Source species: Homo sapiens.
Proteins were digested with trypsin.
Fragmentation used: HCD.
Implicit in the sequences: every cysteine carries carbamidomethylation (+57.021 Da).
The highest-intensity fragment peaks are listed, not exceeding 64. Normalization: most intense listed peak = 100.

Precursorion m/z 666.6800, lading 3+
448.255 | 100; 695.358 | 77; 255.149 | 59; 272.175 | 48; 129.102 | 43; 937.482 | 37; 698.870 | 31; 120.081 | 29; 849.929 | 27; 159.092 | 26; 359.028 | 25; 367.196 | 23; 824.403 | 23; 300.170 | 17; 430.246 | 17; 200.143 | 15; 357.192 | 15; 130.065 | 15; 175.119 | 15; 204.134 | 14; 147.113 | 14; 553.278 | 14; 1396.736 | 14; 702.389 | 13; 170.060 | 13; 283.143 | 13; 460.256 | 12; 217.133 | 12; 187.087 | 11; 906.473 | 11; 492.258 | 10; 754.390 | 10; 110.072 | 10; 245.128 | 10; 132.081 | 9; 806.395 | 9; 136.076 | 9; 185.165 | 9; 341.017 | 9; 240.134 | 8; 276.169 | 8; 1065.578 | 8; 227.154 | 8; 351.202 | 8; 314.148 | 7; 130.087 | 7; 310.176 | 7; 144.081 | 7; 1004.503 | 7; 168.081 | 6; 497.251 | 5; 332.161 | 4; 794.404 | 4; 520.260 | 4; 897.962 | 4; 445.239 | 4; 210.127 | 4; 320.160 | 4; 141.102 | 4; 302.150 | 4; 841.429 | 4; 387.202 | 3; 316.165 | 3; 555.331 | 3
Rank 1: WLSSQPSFKLEPTQGHR (99%)
Mods: none
Elemental formula: C90H136N26O26
Monoisotopic mass: 1997.0119 Da
Protein match: Cyclin-T1 (CCNT1, O60563)
Protein positions: 334-350
Species: Homo sapiens
Order not fixed by the main ion series: S4-Q5, P6-F8, P12-H16
Explained peaks:
| m/z | ion |
|---|---|
| 110.072 | H immonium |
| 120.081 | F immonium |
| 159.092 | W immonium |
| 175.119 | y1 |
| 272.175 | a2 |
| 276.169 | int FK |
| 300.170 | b2 |
| 314.148 | int PSF-H2O |
| 332.161 | int PSF |
| 387.202 | b3 |
| 460.256 | int PSFK |
| 695.358 | y6 |
| 698.870 | y12(2+) |
| 754.390 | y13-NH3(2+) |
| 806.395 | y7-H2O |
| 824.403 | y7 |
| 849.929 | y15(2+) |
| 897.962 | y16-NH3(2+) |
| 906.473 | y16(2+) |
| 937.482 | y8 |
| 1065.578 | y9 |
| 1396.736 | y12 |